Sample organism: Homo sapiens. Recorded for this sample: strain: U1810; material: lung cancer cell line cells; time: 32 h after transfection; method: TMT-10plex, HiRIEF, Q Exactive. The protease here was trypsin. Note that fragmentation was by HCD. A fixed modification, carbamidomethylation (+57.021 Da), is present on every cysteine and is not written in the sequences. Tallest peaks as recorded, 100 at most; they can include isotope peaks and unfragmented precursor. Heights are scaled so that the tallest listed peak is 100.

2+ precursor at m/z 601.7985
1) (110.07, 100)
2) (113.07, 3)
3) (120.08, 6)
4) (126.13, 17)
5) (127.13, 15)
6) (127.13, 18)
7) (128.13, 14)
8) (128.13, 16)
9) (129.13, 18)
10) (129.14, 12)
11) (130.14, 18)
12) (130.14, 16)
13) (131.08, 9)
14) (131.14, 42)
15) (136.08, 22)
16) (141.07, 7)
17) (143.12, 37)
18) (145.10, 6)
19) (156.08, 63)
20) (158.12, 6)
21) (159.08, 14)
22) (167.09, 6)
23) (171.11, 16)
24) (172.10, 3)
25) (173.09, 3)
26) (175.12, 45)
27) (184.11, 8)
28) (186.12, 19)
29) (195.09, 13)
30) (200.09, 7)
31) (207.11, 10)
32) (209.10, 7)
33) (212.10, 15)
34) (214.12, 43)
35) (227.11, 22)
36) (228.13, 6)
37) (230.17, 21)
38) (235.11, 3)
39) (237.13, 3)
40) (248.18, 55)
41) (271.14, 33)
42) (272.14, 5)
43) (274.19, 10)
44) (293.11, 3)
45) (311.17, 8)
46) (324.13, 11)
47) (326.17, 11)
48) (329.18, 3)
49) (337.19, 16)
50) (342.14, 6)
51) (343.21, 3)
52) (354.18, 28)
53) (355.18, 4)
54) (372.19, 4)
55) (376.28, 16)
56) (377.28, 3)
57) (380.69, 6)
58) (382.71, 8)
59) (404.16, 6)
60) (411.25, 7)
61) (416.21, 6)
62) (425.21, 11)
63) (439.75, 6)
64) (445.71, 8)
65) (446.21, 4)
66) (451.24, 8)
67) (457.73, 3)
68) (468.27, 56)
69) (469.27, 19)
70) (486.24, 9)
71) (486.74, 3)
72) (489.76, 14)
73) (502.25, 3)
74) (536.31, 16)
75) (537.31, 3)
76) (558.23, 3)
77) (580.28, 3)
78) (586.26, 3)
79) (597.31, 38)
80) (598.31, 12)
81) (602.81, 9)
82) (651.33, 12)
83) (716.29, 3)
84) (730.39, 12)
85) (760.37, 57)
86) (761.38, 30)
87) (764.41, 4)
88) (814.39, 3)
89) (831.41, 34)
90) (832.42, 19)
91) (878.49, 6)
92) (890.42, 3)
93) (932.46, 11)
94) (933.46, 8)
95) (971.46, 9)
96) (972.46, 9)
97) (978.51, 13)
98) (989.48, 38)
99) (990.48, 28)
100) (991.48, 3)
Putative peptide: [Carbamyl]-GIGTAYEGHVR
Conf.: secure, 99%
Not ruled out: none close
Calculated mass: 1201.5840 Da | Error: -1.3 ppm | Intensity explained: 59% | Bond coverage: 9 of 10 | Taxon: Homo sapiens
Peaks accounted for: 175.12 y1, 274.19 y2, 411.25 y3, 468.27 y4, 597.31 y5, 760.37 y6, 380.69 y6++, 831.41 y7, 416.21 y7++, 932.46 y8, 989.48 y9, 214.12 b2, 271.14 b3, 372.19 b4, 451.24 y4-NH3, 580.28 y5-NH3, 814.39 y7-NH3, 457.73 y8-H2O++, 971.46 y9-H2O, 486.24 y9-H2O++, 354.18 b4-H2O, 425.21 b5-H2O, 186.12 a2, 131.08 GT-CO internal, 141.07 GT-H2O internal, 143.12 IG-CO internal, 145.10 TA-CO internal, 159.08 GT internal, 167.09 GH-CO internal, 171.11 IG internal, 173.09 TA internal, 195.09 GH internal, 207.11 AY-CO internal, 235.11 AY internal, 237.13 HV internal, 293.11 YE internal, 324.13 EGH internal, 110.07 Imm-H, 136.08 Imm-Y, 272.14 b3 13C, 355.18 b4-H2O 13C, 469.27 y4 13C, 486.74 y9-H2O++ 13C, 598.31 y5 13C, 761.38 y6 13C, 832.42 y7 13C, 933.46 y8 13C, 972.46 y9-H2O 13C, 990.48 y9 13C, 991.48 y9 13C2